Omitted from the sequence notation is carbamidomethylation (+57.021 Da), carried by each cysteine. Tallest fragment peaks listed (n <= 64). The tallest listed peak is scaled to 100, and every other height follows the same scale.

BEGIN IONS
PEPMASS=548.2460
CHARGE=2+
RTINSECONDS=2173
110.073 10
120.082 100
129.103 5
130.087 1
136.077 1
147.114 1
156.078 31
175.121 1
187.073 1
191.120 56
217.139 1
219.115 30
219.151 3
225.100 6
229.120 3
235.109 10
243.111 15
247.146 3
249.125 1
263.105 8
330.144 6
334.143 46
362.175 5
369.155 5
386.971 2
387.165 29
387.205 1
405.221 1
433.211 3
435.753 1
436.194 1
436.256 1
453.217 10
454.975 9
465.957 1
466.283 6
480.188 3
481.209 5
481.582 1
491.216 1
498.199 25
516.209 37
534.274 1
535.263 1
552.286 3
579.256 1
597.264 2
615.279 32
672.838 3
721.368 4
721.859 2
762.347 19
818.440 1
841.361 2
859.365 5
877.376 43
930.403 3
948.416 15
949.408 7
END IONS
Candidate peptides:
#1 FADFVEGSSH (0.99)
Mods: none; Precursor error: +9.6 ppm; Share of listed intensity explained: 89%; Cleavages seen: 9 of 9; Precursor neutral mass: 1094.477 Da; Stretches of unproven order: none
What each peak is:
120.082 → Imm-F
191.120 → a2
334.143 → b3
877.376 → y8
516.209 → y5
615.279 → y6
156.078 → y1
219.115 → b2
387.165 → y4
498.199 → y5-H2O
762.347 → y7
948.416 → y9
243.111 → y2
453.217 → a4
110.073 → Imm-H
235.109 → internal DF-CO
263.105 → internal DF
225.100 → y2-H2O
330.144 → y3
859.365 → y8-H2O
362.175 → internal DFV
481.209 → b4
369.155 → y4-H2O
433.211 → internal ADFV
219.151 → internal FV-CO
930.403 → y9-H2O
247.146 → internal FV
229.120 → internal VE
597.264 → y6-H2O
491.216 → internal DFVE
187.073 → internal AD

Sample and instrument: Source organism: Homo sapiens. Peptide fragmentation: HCD.